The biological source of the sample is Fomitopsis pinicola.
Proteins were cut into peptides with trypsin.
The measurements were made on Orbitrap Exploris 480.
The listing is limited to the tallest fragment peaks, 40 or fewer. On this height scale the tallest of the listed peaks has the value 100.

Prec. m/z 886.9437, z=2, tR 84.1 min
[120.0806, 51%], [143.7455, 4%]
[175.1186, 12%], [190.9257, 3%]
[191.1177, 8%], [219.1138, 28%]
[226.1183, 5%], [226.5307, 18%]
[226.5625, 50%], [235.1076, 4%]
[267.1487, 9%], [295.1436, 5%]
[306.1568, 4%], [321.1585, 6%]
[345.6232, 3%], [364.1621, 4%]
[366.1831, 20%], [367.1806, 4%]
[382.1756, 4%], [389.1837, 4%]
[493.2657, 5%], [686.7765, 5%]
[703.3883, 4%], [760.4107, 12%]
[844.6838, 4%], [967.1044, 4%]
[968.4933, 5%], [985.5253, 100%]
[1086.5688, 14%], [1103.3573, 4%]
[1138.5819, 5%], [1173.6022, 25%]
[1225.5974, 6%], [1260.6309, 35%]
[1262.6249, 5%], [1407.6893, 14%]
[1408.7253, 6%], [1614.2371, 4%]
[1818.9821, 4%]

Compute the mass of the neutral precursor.
The m/z less the proton mass (1.00728), all multiplied by 2, is 1771.873 Da.

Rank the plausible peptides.
FAFFSSTPQGGGVALMR
Assignment confidence: 0.99
Alternative assignments: none found

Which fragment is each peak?
y1 +R = 175.1186, y2 +M = 306.1568, y7 = 703.3883, y8 +G = 760.4107, y10 +PQ = 985.5253, y10^2 = 493.2657, y11 +T = 1086.5688, y12 +S = 1173.6022, y13 +S = 1260.6309, y14 +F = 1407.6893, b2 +FA = 219.1138, b3 +F = 366.1831, y10-NH3 = 968.4933, a2 = 191.1177, internal-PQ = 226.1183, internal-FS = 235.1076, internal-FF-CO = 267.1487, internal-FF = 295.1436, internal-FFS-H2O = 364.1621, internal-FFS = 382.1756, immonium F = 120.0806

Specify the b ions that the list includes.
b2 and b3.